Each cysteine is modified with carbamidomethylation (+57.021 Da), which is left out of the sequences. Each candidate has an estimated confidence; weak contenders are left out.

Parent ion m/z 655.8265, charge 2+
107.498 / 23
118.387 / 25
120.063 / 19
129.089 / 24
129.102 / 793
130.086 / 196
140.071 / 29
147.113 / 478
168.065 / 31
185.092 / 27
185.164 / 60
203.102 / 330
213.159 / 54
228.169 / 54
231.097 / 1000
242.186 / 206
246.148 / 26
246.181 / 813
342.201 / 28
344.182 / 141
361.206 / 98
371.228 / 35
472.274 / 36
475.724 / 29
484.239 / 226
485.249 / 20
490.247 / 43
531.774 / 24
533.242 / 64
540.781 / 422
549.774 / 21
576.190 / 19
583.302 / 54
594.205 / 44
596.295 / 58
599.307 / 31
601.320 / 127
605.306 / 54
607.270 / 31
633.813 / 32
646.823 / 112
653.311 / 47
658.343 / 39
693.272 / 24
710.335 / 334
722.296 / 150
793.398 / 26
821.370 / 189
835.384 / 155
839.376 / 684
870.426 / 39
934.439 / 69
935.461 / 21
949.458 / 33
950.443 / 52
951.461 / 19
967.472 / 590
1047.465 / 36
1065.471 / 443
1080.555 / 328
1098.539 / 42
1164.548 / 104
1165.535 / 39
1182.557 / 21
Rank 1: TEIKEGYEDVK
Estimated probability: 99%
Mods: none | Theoretical neutral mass: 1309.6402 Da | Mass error: -1.3 ppm | Backbone bonds with an ion: 10 of 10 | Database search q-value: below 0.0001 | Order not fixed by the main ion series: none
Peak annotations:
* 129.102 = y1-H2O
* 130.086 = y1-NH3
* 147.113 = y1
* 203.102 = a2
* 228.169 = y2-H2O
* 231.097 = b2
* 242.186 = IK internal
* 246.181 = y2
* 344.182 = b3
* 361.206 = y3
* 371.228 = EIK internal
* 472.274 = b4
* 475.724 = b8^2
* 484.239 = y8^2
* 490.247 = y4
* 531.774 = y9-H2O^2
* 533.242 = b9^2
* 540.781 = y9^2
* 583.302 = b5-H2O
* 596.295 = y10-H2O^2
* 601.320 = b5
* 605.306 = y10^2
* 646.823 = p-H2O^2
* 653.311 = y5
* 658.343 = b6
* 710.335 = y6
* 821.370 = y7-H2O
* 839.376 = y7
* 949.458 = y8-H2O
* 950.443 = b8
* 967.472 = y8
* 1047.465 = b9-H2O
* 1065.471 = b9
* 1080.555 = y9
* 1164.548 = b10

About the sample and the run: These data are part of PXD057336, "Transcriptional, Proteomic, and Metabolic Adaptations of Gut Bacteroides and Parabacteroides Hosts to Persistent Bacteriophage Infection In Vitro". The digesting enzyme was trypsin. Precursors were fragmented using HCD; instrument: Orbitrap Exploris 480.